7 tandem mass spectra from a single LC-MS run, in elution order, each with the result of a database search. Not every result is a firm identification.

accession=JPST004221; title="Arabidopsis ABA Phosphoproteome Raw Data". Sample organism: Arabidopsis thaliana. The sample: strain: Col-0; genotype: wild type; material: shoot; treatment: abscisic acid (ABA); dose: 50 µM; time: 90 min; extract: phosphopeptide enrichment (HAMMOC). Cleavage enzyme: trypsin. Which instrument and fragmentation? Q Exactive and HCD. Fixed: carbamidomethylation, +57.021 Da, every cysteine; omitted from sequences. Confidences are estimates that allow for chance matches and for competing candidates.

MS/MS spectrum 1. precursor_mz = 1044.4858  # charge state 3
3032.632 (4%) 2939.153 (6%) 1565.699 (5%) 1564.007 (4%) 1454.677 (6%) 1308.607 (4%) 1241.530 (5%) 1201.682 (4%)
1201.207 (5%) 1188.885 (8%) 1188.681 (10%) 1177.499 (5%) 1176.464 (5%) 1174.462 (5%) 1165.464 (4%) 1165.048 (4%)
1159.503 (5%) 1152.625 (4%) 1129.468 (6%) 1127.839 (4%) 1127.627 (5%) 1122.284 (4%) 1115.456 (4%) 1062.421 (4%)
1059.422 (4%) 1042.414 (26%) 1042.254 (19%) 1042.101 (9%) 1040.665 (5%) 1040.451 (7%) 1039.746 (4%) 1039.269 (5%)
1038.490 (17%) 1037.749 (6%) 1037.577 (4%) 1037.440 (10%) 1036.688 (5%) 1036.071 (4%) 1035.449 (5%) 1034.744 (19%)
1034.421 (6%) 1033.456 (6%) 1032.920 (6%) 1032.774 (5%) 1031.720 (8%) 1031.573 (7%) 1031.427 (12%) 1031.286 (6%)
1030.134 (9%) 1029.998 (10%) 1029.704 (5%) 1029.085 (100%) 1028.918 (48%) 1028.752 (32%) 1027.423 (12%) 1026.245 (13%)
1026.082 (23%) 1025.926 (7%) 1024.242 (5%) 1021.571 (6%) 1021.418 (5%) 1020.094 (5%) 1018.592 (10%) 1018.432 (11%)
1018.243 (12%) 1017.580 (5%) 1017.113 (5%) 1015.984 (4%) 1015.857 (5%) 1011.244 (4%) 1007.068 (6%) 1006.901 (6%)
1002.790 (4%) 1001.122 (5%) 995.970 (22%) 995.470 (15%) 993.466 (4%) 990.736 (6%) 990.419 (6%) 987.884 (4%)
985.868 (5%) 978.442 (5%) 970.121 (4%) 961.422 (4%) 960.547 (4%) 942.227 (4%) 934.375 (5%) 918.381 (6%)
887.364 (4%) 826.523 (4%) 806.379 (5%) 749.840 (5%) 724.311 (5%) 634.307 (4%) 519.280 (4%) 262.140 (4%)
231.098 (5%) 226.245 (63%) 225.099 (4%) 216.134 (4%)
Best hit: HSVGHHVNEEDKELSKQEENNQGSGQSK
Match confidence: tentative, 60%
Peak assignments:
m/z 1177.499: y11
m/z 225.099: b2 +HS
m/z 1241.530: b11
m/z 749.840: b13²⁺ +KE
m/z 806.379: b14²⁺ +L
m/z 216.134: y2-H2O
m/z 1031.427: y10-NH3
m/z 1159.503: y11-H2O
m/z 1038.490: parent-H2O³⁺

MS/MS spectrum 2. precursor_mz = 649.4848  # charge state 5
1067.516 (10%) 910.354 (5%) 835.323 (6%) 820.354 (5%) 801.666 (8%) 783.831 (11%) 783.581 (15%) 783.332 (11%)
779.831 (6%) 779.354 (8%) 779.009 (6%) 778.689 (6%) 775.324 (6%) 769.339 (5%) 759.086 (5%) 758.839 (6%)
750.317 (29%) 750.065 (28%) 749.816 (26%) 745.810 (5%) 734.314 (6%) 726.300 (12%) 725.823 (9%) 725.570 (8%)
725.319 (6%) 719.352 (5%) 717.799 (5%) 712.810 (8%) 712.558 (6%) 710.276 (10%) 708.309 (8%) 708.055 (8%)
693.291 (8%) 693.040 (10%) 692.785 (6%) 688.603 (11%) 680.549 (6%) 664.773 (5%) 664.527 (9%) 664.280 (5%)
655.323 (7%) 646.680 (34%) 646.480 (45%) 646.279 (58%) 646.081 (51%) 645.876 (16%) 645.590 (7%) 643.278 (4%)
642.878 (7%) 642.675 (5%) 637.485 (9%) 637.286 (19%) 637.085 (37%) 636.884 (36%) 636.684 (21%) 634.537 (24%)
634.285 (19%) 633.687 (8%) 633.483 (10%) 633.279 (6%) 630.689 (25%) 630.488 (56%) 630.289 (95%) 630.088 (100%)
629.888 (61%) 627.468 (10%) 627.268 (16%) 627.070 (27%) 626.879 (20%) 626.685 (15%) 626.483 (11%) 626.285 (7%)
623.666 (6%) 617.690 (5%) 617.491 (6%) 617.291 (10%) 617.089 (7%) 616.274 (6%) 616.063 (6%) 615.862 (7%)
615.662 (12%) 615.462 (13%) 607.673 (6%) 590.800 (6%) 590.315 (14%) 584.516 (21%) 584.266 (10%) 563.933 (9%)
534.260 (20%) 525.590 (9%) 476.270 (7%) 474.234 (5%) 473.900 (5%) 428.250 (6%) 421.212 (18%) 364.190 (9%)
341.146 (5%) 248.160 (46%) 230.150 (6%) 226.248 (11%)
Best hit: LGKES[+79.9663]DAEPDRM[+15.9949]EDHQELPENHNVETK
Match confidence: confident, 99%
PTMs: phosphorylation on S5 and oxidation on M12; Bond coverage: 15 of 26; Stretches of unproven order: L1-G2, K3-E4, S5-D6, A7-E8, P9-E13, P19-E20, V24-E25, T26-K27
Peak assignments:
m/z 248.160: y2 +TK
m/z 476.270: y4 +VE
m/z 590.315: y5 +N
m/z 364.190: y6²⁺ +H
m/z 421.212: y7²⁺ +N
m/z 1067.516: y9 +PE
m/z 534.260: y9²⁺
m/z 590.800: y10²⁺ +L
m/z 655.323: y11²⁺ +E
m/z 719.352: y12²⁺ +Q
m/z 525.590: y13³⁺ +H
m/z 563.933: y14³⁺ +D
m/z 778.689: y19³⁺
m/z 615.462: y25⁵⁺
m/z 428.250: b4
m/z 710.276: b6 +S[+79.9663]D
m/z 910.354: b8 +AE
m/z 835.323: b14²⁺
m/z 645.590: b16³⁺ +HQ
m/z 688.603: b17³⁺ +E
m/z 726.300: b18³⁺ +L
m/z 801.666: b20³⁺ +PE
m/z 230.150: y2-H2O
m/z 629.888: parent-H3PO4⁵⁺
m/z 636.684: parent-CH4SO⁵⁺
m/z 645.876: parent-H2O⁵⁺
m/z 646.081: parent-NH3⁵⁺
m/z 341.146: PEN internal
m/z 615.662: y25⁵⁺ M+1
m/z 615.862: y25⁵⁺ M+2
m/z 616.063: y25⁵⁺ M+3
m/z 630.088: parent-H3PO4⁵⁺ M+1
m/z 630.289: parent-H3PO4⁵⁺ M+2
m/z 630.488: parent-H3PO4⁵⁺ M+3
m/z 636.884: parent-CH4SO⁵⁺ M+1
m/z 637.085: parent-CH4SO⁵⁺ M+2
m/z 637.286: parent-CH4SO⁵⁺ M+3
m/z 646.279: parent-NH3⁵⁺ M+1
m/z 646.480: parent-NH3⁵⁺ M+2
m/z 646.680: parent-NH3⁵⁺ M+3

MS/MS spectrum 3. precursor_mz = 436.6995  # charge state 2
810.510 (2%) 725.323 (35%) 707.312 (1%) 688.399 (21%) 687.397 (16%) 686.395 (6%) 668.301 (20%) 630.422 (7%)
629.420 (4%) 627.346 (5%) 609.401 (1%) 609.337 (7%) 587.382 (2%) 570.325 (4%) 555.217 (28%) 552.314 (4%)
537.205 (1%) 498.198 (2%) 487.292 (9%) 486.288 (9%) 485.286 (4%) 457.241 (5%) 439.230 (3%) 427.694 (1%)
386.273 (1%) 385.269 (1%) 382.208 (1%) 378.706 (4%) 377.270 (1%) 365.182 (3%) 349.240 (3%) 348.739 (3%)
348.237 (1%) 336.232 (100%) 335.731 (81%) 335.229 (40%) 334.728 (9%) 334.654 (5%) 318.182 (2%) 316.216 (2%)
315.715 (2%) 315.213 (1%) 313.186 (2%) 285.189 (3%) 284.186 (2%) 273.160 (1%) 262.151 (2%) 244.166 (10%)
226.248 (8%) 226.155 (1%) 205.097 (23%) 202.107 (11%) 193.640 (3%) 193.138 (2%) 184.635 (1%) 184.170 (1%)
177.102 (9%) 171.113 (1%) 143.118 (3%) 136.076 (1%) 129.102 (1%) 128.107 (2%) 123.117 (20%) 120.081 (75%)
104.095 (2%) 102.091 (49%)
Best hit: FGLGSS[+79.9663]PK
Match confidence: fairly confident, 90%
Could also be: FGLGS[+79.9663]SPK, doubtful, 10%
PTMs: phosphorylation on S6; Bond coverage: 5 of 7; Stretches of unproven order: S5-S6, P7-K8
Peak assignments for the leading candidate:
m/z 244.166: y2 +PK
m/z 498.198: y4 +SS[+79.9663]
m/z 555.217: y5 +G
m/z 668.301: y6 +L
m/z 334.654: y6²⁺
m/z 725.323: y7 +G
m/z 205.097: b2 +FG
m/z 318.182: b3 +L
m/z 129.102: y1-H2O
m/z 226.155: y2-H2O
m/z 313.186: y3-H3PO4
m/z 457.241: y5-H3PO4
m/z 537.205: y5-H2O
m/z 570.325: y6-H3PO4
m/z 627.346: y7-H3PO4
m/z 707.312: y7-H2O
m/z 177.102: a2
m/z 427.694: parent-H2O²⁺
m/z 120.081: imm. F

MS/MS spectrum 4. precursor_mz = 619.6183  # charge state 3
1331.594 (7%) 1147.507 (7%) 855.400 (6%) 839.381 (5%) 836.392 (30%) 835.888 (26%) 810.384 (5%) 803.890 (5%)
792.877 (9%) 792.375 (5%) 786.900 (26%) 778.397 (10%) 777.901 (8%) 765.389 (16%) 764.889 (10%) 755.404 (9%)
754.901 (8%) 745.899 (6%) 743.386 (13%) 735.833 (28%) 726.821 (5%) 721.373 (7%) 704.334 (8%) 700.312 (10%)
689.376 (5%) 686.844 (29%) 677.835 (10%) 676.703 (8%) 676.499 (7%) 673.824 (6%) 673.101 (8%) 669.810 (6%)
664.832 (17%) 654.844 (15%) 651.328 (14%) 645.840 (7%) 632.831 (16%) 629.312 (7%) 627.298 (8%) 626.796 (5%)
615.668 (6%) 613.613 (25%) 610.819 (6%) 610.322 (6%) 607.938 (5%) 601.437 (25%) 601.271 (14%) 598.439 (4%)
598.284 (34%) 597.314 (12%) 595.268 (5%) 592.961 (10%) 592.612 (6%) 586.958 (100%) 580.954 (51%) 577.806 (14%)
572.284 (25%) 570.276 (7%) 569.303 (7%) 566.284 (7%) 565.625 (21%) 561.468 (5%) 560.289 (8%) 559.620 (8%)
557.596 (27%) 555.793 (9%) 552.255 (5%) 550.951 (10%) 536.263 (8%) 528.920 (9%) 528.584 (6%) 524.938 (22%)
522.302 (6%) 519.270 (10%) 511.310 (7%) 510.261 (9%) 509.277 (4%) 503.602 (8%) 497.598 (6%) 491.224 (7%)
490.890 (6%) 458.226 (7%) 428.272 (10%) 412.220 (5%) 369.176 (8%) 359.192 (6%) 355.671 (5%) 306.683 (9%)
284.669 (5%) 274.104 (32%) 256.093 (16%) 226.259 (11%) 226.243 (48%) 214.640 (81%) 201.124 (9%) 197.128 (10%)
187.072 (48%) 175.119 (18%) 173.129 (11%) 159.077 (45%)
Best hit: GESLAM[+15.9949]HLYETT[+79.9663]PRR
Match confidence: fairly confident, 95%
PTMs: oxidation on M6 and phosphorylation on T12; Bond coverage: 10 of 14; Stretches of unproven order: G1-E2, H7-L8, T11-T12, P13-R14
Peak assignments:
m/z 175.119: y1 +R
m/z 428.272: y3 +PR
m/z 214.640: y3²⁺
m/z 355.671: y5²⁺ +TT[+79.9663]
m/z 839.381: y6 +E
m/z 626.796: y9²⁺ +HLY
m/z 700.312: y10²⁺ +M[+15.9949]
m/z 735.833: y11²⁺ +A
m/z 792.375: y12²⁺ +L
m/z 528.584: y12³⁺
m/z 835.888: y13²⁺ +S
m/z 557.596: y13³⁺
m/z 187.072: b2 +GE
m/z 274.104: b3 +S
m/z 458.226: b5 +LA
m/z 855.400: b8 +M[+15.9949]HL
m/z 1147.507: b10 +YE
m/z 511.310: y4-H3PO4
m/z 306.683: y5-H3PO4²⁺
m/z 509.277: y8-H3PO4²⁺
m/z 577.806: y9-H3PO4²⁺
m/z 651.328: y10-H3PO4²⁺
m/z 686.844: y11-H3PO4²⁺
m/z 726.821: y11-H2O²⁺
m/z 743.386: y12-H3PO4²⁺
m/z 786.900: y13-H3PO4²⁺
m/z 803.890: y13-CH4SO²⁺
m/z 256.093: b3-H2O
m/z 369.176: b4-H2O
m/z 1331.594: b12-H3PO4
m/z 792.877: b14-H3PO4²⁺
m/z 159.077: a2
m/z 586.958: parent-H3PO4³⁺
m/z 598.284: parent-CH4SO³⁺
m/z 613.613: parent-H2O³⁺
m/z 173.129: SL-CO internal
m/z 201.124: SL internal
m/z 528.920: y12³⁺ M+1
m/z 836.392: y13²⁺ M+1

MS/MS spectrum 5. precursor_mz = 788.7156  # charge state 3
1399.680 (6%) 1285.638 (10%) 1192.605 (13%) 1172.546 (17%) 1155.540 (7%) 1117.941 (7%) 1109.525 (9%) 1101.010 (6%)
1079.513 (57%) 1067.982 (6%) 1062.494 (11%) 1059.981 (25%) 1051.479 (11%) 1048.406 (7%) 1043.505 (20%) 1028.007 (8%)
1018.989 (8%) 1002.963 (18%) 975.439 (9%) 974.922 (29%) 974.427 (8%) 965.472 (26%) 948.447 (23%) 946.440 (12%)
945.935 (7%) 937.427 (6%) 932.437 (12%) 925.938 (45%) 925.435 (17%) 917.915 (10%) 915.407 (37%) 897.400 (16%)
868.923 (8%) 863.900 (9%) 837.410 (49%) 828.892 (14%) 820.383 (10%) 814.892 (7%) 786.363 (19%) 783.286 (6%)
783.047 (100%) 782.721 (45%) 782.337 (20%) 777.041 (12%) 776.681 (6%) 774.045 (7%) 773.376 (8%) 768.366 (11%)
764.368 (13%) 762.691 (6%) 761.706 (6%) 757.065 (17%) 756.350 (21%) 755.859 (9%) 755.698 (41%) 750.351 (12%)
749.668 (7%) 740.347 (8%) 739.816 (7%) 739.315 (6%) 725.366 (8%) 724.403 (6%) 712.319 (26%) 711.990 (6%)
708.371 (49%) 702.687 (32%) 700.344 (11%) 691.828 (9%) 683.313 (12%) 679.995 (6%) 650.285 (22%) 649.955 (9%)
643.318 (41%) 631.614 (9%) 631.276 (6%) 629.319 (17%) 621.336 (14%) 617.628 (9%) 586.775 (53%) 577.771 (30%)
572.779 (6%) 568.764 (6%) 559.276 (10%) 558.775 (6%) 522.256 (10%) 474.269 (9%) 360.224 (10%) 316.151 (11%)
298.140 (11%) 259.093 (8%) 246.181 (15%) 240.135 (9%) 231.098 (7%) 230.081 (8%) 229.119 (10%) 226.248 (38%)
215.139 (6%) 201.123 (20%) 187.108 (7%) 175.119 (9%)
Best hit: EEIREEEKEINQESFNNVK
Match confidence: confident, 99%
PTMs: none; Bond coverage: 14 of 18; Stretches of unproven order: I3-E6
Peak assignments:
m/z 246.181: y2 +VK
m/z 360.224: y3 +N
m/z 474.269: y4 +N
m/z 621.336: y5 +F
m/z 708.371: y6 +S
m/z 837.410: y7 +E
m/z 965.472: y8 +Q
m/z 1079.513: y9 +N
m/z 1192.605: y10 +I
m/z 725.366: y12²⁺ +KE
m/z 702.687: y17³⁺
m/z 259.093: b2 +EE
m/z 786.363: b6
m/z 915.407: b7 +E
m/z 1043.505: b8 +K
m/z 522.256: b8²⁺
m/z 1172.546: b9 +E
m/z 586.775: b9²⁺
m/z 1285.638: b10 +I
m/z 643.318: b10²⁺
m/z 1399.680: b11 +N
m/z 700.344: b11²⁺
m/z 764.368: b12²⁺ +Q
m/z 828.892: b13²⁺ +E
m/z 945.935: b15²⁺ +SF
m/z 1002.963: b16²⁺ +N
m/z 1059.981: b17²⁺ +N
m/z 1109.525: b18²⁺ +V
m/z 820.383: y7-NH3
m/z 948.447: y8-NH3
m/z 1062.494: y9-NH3
m/z 897.400: b7-H2O
m/z 577.771: b9-H2O²⁺
m/z 691.828: b11-NH3²⁺
m/z 755.859: b12-NH3²⁺
m/z 863.900: b14-NH3²⁺
m/z 937.427: b15-NH3²⁺
m/z 1051.479: b17-NH3²⁺
m/z 1101.010: b18-NH3²⁺
m/z 231.098: a2
m/z 782.721: parent-H2O³⁺
m/z 783.047: parent-NH3³⁺
m/z 946.440: b15²⁺ M+1

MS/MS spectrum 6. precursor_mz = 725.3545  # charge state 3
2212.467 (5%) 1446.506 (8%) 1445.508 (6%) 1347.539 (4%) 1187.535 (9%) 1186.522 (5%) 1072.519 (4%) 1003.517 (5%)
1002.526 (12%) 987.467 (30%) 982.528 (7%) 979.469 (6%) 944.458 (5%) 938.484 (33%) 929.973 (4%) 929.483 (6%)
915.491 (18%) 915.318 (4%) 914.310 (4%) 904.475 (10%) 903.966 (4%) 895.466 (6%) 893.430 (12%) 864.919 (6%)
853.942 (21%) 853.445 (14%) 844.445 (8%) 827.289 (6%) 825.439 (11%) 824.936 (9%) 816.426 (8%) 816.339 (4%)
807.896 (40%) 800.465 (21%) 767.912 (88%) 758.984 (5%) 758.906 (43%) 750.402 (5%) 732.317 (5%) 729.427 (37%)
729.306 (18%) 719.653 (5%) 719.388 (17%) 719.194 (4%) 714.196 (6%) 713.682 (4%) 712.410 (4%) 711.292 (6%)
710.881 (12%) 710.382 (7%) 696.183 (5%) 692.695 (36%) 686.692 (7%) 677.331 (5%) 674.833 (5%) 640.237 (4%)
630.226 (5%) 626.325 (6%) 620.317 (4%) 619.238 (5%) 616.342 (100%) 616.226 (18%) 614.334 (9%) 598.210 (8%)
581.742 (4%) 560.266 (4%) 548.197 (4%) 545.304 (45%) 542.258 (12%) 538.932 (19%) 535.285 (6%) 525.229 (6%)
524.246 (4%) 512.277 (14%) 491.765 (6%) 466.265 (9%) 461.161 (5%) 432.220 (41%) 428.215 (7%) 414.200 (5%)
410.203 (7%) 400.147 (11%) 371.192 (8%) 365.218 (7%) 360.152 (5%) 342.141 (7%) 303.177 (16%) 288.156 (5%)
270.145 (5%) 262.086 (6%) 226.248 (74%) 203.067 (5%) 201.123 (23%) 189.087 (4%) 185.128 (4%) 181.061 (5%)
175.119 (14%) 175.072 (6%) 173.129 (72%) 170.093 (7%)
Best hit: SISTGNPPLS[+79.9663]ASPSCPLRPR
Match confidence: tentative, 60%
Could also be: SISTGNPPLSAS[+79.9663]PSCPLRPR, doubtful, 25%
Peak assignments for the leading candidate:
m/z 175.119: y1 +R
m/z 982.528: y8
m/z 491.765: y8²⁺
m/z 535.285: y9²⁺ +S
m/z 807.896: y14²⁺
m/z 864.919: y15²⁺ +N
m/z 893.430: y16²⁺ +G
m/z 987.467: y18²⁺ +ST
m/z 201.123: b2 +SI
m/z 288.156: b3 +S
m/z 560.266: b6 +TGN
m/z 710.382: y13-H3PO4²⁺
m/z 758.906: y14-H3PO4²⁺
m/z 844.445: y16-H3PO4²⁺
m/z 938.484: y18-H3PO4²⁺
m/z 270.145: b3-H2O
m/z 371.192: b4-H2O
m/z 428.215: b5-H2O
m/z 542.258: b6-H2O
m/z 173.129: a2
m/z 692.695: parent-H3PO4³⁺
m/z 360.152: STGN internal

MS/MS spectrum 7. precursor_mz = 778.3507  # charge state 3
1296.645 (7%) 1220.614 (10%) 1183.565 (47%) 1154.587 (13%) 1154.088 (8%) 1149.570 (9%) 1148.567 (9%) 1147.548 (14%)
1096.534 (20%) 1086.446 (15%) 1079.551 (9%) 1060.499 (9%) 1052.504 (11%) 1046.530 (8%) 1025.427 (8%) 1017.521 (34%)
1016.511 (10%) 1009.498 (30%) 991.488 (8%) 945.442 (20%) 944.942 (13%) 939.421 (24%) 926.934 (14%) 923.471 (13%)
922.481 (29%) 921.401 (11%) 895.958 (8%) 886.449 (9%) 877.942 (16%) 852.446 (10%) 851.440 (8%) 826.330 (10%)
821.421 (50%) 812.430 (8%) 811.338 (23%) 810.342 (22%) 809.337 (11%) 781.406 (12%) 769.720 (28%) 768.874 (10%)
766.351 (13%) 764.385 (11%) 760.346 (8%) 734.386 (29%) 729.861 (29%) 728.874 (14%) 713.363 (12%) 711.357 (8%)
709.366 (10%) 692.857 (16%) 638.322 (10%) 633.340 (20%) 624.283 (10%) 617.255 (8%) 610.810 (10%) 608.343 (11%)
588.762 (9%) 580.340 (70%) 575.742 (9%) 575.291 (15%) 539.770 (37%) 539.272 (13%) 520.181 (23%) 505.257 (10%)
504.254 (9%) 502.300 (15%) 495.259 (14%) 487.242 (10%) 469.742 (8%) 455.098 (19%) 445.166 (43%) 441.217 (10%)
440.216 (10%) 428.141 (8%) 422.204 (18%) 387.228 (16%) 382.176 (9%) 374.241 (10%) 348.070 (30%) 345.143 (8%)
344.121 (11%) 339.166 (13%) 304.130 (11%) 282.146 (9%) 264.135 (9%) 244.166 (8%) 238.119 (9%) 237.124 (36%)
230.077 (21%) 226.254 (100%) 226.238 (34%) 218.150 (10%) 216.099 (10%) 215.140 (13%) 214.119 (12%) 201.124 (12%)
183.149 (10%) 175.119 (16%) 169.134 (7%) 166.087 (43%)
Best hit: DNNTPSQS[+79.9663]IISSSTSTMQNLK
Match confidence: leaning, 65%
Could also be: DNNTPS[+79.9663]QSIISSSTSTMQNLK, doubtful, 35%
Peak assignments for the leading candidate:
m/z 374.241: y3 +NLK
m/z 502.300: y4 +Q
m/z 633.340: y5 +M
m/z 734.386: y6 +T
m/z 821.421: y7 +S
m/z 1009.498: y9 +ST
m/z 505.257: y9²⁺
m/z 1096.534: y10 +S
m/z 1183.565: y11 +S
m/z 1296.645: y12 +I
m/z 944.942: y17²⁺
m/z 230.077: b2 +DN
m/z 344.121: b3 +N
m/z 445.166: b4 +T
m/z 991.488: y9-H2O
m/z 539.770: y10-H2O²⁺
m/z 895.958: y17-H3PO4²⁺
m/z 428.141: b4-NH3
m/z 826.330: b8-H3PO4
m/z 939.421: b9-H3PO4
m/z 945.442: y17²⁺ M+1